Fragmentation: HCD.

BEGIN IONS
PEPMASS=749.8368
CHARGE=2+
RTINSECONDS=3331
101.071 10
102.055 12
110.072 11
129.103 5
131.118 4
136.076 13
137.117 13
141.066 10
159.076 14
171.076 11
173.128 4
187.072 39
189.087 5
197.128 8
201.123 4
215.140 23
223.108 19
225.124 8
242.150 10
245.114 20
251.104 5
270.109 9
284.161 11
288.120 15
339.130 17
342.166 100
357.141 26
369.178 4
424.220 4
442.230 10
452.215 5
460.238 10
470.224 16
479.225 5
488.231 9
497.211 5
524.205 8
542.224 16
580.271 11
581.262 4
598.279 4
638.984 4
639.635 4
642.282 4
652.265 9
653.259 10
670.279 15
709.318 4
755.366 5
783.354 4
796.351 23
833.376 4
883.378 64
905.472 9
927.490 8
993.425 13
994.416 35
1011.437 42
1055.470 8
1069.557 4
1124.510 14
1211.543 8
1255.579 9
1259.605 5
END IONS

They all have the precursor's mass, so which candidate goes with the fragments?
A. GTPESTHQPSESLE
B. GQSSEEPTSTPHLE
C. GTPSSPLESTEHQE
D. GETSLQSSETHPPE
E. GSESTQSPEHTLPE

D, that is, GETSLQSSETHPPE. b and y ions with a match: 1 for A, 0 for B, 2 for C, 13 for D and 1 for E.

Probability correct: 0.99
Assignments: 101.07 = Q immonium, 102.06 = E immonium, 110.07 = H immonium, 159.08 = a2, 171.08 = internal-TS-H2O, 173.13 = internal-SL-CO, 187.07 = b2, 189.09 = internal-TS, 201.12 = internal-SL, 242.15 = internal-LQ, 245.11 = y2, 270.11 = b3-H2O, 288.12 = b3, 342.17 = y3, 357.14 = b4-H2O, 460.24 = a5, 470.22 = b5-H2O, 479.23 = y4, 488.23 = b5, 497.21 = y9-H2O++, 580.27 = y5, 598.28 = b6-H2O, 709.32 = y6, 796.35 = y7, 883.38 = y8, 993.43 = y9-H2O, 994.42 = y9-NH3, 1011.44 = y9, 1124.51 = y10, 1211.54 = y11